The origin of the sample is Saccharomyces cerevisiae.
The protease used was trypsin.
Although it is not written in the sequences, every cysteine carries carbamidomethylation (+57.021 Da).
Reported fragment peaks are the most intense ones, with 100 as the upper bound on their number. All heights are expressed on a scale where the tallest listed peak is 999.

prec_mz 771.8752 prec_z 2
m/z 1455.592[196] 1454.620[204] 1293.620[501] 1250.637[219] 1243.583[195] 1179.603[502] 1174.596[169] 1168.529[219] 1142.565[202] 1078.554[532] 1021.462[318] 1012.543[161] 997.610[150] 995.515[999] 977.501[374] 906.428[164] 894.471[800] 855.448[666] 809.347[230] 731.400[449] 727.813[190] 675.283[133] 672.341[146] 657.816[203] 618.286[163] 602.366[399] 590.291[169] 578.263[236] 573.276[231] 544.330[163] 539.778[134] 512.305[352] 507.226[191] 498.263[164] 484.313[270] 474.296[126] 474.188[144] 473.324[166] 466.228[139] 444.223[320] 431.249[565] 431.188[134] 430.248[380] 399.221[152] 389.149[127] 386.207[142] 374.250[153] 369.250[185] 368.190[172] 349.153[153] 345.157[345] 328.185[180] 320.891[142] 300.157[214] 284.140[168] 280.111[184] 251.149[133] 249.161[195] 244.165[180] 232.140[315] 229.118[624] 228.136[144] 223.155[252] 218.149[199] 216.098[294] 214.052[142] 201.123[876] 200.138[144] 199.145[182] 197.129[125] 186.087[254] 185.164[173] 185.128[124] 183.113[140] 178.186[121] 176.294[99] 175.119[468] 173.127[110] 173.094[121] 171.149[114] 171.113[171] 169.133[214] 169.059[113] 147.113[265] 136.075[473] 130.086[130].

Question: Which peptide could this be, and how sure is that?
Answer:
1) DLATM(ox)TYEEVAKR, 0.99

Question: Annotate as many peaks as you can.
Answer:
175.119	y1
374.250	y3
473.324	y4
602.366	y5
731.400	y6
894.471	y7
995.515	y8
498.263	y8^2+
1142.565	y9
1243.583	y10
657.816	y11^2+
229.118	b2
300.157	b3
977.501	y8-H2O
1078.554	y9-CH4SO
1179.603	y10-CH4SO
1250.637	y11-CH4SO
201.123	a2
136.075	imm Y
Probably mixed in: LGSQVVLYGNDFDEAKAECAK, 3+, precursor 772.04. Ions: y1 147.113, b2 171.113, y2 218.149, y4 507.226, y5 578.263, y9 1021.462, y10 1168.529, y13 1454.620